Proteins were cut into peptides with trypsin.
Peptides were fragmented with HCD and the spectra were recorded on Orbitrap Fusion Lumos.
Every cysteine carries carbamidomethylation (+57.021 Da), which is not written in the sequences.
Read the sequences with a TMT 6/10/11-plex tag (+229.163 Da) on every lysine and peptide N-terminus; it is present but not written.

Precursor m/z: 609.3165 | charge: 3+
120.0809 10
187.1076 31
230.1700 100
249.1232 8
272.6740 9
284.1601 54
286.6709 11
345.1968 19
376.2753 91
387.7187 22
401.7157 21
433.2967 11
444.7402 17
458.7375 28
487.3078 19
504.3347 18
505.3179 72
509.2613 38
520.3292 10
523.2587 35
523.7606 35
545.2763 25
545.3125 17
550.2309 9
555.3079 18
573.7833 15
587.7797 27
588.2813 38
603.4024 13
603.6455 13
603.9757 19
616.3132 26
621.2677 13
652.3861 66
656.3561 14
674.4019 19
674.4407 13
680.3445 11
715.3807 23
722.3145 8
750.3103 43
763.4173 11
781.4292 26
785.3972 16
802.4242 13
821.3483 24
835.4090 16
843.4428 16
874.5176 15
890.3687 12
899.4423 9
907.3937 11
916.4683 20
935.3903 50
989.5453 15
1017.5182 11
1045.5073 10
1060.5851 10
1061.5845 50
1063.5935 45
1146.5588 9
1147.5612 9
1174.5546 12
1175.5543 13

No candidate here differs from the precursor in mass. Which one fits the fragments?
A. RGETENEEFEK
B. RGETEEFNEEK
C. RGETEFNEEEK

Best fit: A
Ion matches (b and y): 13 for A, 5 for B and 6 for C.

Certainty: 0.99
Fragment matches:
376.2753: y1
505.3179: y2
652.3861: y3
781.4292: y4
286.6709: b3^2
802.4242: b5
401.7157: b5^2
916.4683: b6
458.7375: b6^2
1045.5073: b7
523.2587: b7^2
1174.5546: b8
587.7797: b8^2
487.3078: y2-H2O
763.4173: y4-H2O
555.3079: b3-NH3
656.3561: b4-NH3
785.3972: b5-NH3
899.4423: b6-NH3
1017.5182: a7
1146.5588: a8
603.6455: prec-NH3^3
120.0809: Imm-F
230.1700: intact tag
523.7606: b7^2 13C
588.2813: b8^2 13C
603.9757: prec-NH3^3 13C
1147.5612: a8 13C
1175.5543: b8 13C